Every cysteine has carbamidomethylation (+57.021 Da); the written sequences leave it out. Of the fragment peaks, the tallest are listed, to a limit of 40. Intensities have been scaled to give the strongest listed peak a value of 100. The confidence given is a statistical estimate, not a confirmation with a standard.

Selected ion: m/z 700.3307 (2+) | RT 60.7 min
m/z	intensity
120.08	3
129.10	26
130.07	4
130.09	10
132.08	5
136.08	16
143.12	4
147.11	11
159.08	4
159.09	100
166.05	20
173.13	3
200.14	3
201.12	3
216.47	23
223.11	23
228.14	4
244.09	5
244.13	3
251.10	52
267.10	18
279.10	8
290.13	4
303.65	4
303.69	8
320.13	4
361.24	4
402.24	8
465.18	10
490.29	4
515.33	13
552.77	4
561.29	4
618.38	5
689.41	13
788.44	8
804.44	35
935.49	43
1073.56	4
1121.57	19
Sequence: DYWMDAKETLK
Confidence: 0.99
PTMs: none
Explained intensity: 68%
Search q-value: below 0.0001
Protein: ATP-dependent Clp protease proteolytic subunit (clpP, Q8DST7)
Location: 172-182
Stretches of unproven order: D1-Y2, T9-L10
Peaks accounted for:
y(1): 147.11
y(3): 361.24
y(4): 490.29
y(5): 618.38
y(6): 689.41
y(7): 804.44
y(8): 935.49
y(9): 1121.57
y(9)++: 561.29
b(2): 279.10
b(3): 465.18
y(1)-H2O: 129.10
y(1)-NH3: 130.09
y(9)-NH3++: 552.77
a(2): 251.10
int AK: 200.14
immonium Y: 136.08
immonium W: 159.09

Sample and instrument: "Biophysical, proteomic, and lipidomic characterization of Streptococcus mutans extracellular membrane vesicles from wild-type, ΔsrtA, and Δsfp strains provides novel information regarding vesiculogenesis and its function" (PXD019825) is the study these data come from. Organism of origin: Streptococcus mutans serotype C. Sample conditions: material: cytoplasmic membrane; medium: Terleckyj defined medium; genotype: wild type. The peptides come from proteins digested with trypsin. Analysis was carried out on Q Exactive HF.